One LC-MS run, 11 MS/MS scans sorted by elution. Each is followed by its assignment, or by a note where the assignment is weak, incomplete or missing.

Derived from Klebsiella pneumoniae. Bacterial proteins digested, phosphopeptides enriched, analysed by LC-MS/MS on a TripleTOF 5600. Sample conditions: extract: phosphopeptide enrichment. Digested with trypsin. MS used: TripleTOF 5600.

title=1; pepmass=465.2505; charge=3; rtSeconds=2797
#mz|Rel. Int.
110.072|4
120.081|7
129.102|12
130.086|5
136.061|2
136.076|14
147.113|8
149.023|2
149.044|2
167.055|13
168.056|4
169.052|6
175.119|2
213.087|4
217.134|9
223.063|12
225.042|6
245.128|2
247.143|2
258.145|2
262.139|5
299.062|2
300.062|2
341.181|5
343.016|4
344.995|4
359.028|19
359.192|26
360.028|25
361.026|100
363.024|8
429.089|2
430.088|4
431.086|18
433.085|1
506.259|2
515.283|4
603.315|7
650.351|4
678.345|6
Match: KGSIEYIPFPDK
Est. probability: 99%
Molecular formula: C66H100N14O19
Fragment matches: 147.113 y1, 262.139 y2, 359.192 y3, 506.259 y4, 603.315 y5, 515.283 b5, 258.145 b5(2+), 678.345 b6, 129.102 y1-H2O, 130.086 y1-NH3, 341.181 y3-H2O, 650.351 a6, 120.081 imm F, 136.076 imm Y

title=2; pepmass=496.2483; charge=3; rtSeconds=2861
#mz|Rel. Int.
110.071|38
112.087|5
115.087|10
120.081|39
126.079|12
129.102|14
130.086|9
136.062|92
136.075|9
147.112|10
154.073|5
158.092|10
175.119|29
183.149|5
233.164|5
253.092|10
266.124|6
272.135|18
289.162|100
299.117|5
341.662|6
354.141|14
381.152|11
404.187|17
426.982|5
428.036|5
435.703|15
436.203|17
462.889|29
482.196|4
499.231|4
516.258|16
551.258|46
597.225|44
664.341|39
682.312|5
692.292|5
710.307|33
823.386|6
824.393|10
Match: TDHQDLIIFDNR
Est. probability: 99%
Molecular formula: C64H99N19O22
Fragment matches: 175.119 y1, 289.162 y2, 404.187 y3, 551.258 y4, 664.341 y5, 354.141 b3, 482.196 b4, 597.225 b5, 299.117 b5(2+), 710.307 b6, 823.386 b7, 158.092 y1-NH3, 272.135 y2-NH3, 692.292 b6-H2O, 682.312 a6, 253.092 int DH, 266.124 int HQ, 381.152 int DHQ, 110.071 imm H, 112.087 imm R-NH3, 120.081 imm F

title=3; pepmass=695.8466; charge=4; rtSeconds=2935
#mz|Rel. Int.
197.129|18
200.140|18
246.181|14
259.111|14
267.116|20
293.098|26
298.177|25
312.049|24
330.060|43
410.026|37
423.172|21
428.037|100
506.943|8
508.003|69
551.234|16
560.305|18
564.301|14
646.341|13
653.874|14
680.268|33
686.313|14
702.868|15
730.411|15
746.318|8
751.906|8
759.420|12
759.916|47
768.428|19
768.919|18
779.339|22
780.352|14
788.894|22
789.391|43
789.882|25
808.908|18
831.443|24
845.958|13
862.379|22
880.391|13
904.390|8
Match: M(+15.99)FQQEVTITAPNGLHT(+79.97)RPAAQFVK
Est. probability: 85%
Runners-up: M(+15.99)FQQEVTIT(+79.97)APNGLHTRPAAQFVK (5%)
Molecular formula: C120H191N34O38PS
Fragment matches (first sequence): 246.181 y2, 197.129 y3(2+), 702.868 y12(2+), 423.172 b3, 551.234 b4, 680.268 b5, 779.339 b6, 880.391 b7, 653.874 y12-H3PO4(2+), 759.420 y14-H3PO4(2+), 862.379 b7-H2O, 267.116 a2

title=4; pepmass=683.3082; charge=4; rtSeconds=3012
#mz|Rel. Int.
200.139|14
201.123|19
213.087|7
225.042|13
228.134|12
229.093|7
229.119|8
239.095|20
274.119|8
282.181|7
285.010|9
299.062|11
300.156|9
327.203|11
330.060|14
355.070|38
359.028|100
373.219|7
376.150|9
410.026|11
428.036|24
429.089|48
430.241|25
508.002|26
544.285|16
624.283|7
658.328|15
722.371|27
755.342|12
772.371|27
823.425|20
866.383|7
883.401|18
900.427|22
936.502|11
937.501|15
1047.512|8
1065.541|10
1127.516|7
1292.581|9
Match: LGWSQYHDTGFYGNGFQNNNGPTR
Est. probability: 90%
Molecular formula: C121H164N36O38
Fragment matches: 373.219 y3, 430.241 y4, 544.285 y5, 658.328 y6, 772.371 y7, 900.427 y8, 1047.512 y9, 1292.581 b11, 755.342 y7-NH3, 883.401 y8-NH3, 229.093 int GNG

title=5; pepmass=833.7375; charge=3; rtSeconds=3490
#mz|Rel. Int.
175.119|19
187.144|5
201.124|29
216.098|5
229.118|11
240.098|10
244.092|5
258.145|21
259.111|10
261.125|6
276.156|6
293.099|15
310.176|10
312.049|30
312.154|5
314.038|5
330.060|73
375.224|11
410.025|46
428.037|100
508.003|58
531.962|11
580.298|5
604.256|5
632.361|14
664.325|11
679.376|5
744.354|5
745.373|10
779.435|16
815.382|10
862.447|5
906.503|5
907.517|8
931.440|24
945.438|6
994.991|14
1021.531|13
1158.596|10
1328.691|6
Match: AMTYHLDVVSAEQQM(+15.99)FSGLVEK
Est. probability: 90%
Molecular formula: C109H171N27O36S2
Fragment matches: 276.156 y2, 375.224 y3, 632.361 y6, 779.435 y7, 604.256 b5, 931.440 b8, 258.145 y2-H2O

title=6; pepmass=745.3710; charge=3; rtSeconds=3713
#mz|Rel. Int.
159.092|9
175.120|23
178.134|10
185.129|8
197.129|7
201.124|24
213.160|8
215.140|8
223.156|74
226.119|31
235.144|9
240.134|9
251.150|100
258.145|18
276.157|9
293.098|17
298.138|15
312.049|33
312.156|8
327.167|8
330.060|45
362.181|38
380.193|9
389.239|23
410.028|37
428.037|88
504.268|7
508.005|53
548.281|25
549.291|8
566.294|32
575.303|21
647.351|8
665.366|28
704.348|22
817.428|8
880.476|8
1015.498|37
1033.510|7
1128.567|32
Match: HLESVVTNKIS(+79.97)EIEADLEK
Est. probability: 95%
Molecular formula: C93H157N24O37P
Fragment matches: 276.157 y2, 389.239 y3, 504.268 y4, 575.303 y5, 704.348 y6, 817.428 y7, 251.150 b2, 380.193 b3, 566.294 b5, 665.366 b6, 258.145 y2-H2O, 1015.498 y9-H3PO4, 1128.567 y10-H3PO4, 362.181 b3-H2O, 548.281 b5-H2O, 647.351 b6-H2O, 223.156 a2, 201.124 int VT

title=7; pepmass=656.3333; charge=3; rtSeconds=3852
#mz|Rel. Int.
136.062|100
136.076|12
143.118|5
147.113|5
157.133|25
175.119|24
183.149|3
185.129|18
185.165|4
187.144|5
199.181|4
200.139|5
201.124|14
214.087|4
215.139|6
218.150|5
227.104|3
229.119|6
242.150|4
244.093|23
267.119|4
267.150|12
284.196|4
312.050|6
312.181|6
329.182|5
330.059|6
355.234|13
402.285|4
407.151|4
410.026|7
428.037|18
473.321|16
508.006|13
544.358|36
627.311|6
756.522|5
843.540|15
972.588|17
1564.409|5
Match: AGDLTQS(+79.97)EIESVIAAVKR
Est. probability: 55%
Runners-up: AGDLT(+79.97)QSEIESVIAAVKR (35%)
Fragment matches (first sequence): 175.119 y1, 402.285 y3, 473.321 y4, 544.358 y5, 756.522 y7, 843.540 y8, 972.588 y9, 244.093 b3, 242.150 int AAV, 284.196 int VIA, 355.234 int VIAA

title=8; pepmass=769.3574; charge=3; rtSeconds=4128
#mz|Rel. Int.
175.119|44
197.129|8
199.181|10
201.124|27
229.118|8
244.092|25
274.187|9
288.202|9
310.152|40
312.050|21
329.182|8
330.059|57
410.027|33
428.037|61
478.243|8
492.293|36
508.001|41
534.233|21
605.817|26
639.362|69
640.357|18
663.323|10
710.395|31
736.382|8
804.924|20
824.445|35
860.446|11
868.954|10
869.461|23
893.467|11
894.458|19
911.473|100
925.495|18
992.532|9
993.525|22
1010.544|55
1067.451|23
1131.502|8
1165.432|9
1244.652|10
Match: ST(+79.97)LGHQYDNSLVSNAFGFLR
Est. probability: 40%
Runners-up: S(+79.97)TLGHQYDNSLVSNAFGFLR (40%); STLGHQY(+79.97)DNSLVSNAFGFLR (10%)
Fragment matches (first sequence): 175.119 y1, 288.202 y2, 492.293 y4, 639.362 y5, 710.395 y6, 824.445 y7, 911.473 y8, 1010.544 y9, 893.467 y8-H2O, 992.532 y9-H2O, 993.525 y9-NH3, 478.243 b5-H3PO4, 1165.432 b10-H2O, 201.124 int SL

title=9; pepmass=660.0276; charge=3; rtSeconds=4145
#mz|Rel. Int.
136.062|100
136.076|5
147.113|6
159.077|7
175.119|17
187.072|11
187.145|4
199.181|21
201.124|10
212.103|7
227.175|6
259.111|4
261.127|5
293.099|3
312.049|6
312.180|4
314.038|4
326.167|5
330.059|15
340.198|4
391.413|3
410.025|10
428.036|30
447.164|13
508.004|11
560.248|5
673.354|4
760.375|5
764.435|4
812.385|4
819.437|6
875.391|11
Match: LLPNKPVEVIDSLLY(+79.97)GK
Est. probability: 90%
Molecular formula: C89H149N20O28P
Fragment matches: 147.113 y1, 447.164 y3, 560.248 y4, 875.391 y7, 227.175 b2, 199.181 a2, 340.198 int PNK, 136.076 imm Y

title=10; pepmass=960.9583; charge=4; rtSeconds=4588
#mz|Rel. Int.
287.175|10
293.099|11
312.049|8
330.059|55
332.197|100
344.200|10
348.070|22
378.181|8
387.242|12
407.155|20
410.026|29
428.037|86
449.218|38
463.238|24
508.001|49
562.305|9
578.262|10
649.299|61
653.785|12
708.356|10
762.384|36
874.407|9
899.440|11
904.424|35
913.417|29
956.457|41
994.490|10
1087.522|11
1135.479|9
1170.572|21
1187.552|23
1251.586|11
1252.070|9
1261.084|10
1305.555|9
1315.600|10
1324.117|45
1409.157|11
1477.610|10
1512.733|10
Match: AFIMVLDSFGIGATEDADRFGDVGADTLGHIAEAC(+57.02)AK
Est. probability: 90%
Molecular formula: C167H258N44O56S2
Fragment matches: 378.181 y3, 449.218 y4, 578.262 y5, 649.299 y6, 762.384 y7, 899.440 y8, 956.457 y9, 1512.733 y15, 994.490 y19(2+), 1087.522 y21(2+), 1324.117 y26(2+), 1409.157 y28(2+), 332.197 b3, 463.238 b4, 562.305 b5, 1315.600 y26-NH3(2+), 344.200 int IMV, 407.155 int DSFG

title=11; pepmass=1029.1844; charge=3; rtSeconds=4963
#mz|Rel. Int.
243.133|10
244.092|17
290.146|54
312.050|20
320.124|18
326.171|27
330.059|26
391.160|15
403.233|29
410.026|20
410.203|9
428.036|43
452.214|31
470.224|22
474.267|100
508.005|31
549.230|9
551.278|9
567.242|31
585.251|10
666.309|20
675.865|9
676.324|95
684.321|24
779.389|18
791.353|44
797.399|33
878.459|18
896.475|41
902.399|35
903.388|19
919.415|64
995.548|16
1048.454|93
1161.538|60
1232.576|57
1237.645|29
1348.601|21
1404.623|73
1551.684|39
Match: DSGPLDVLVVNAGIALFGDALEQDSDAIDR
Est. probability: 99%
Molecular formula: C133H213N35O49
Fragment matches: 290.146 y2, 403.233 y3, 474.267 y4, 676.324 y6, 791.353 y7, 919.415 y8, 1048.454 y9, 1161.538 y10, 1232.576 y11, 1404.623 y13, 1551.684 y14, 470.224 b5, 585.251 b6, 684.321 b7, 797.399 b8, 896.475 b9, 995.548 b10, 1237.645 b13, 452.214 b5-H2O, 567.242 b6-H2O, 666.309 b7-H2O, 779.389 b8-H2O, 878.459 b9-H2O, 243.133 int LE, 244.092 int QD, 320.124 int FGD, 326.171 int PLD, 391.160 int FGDA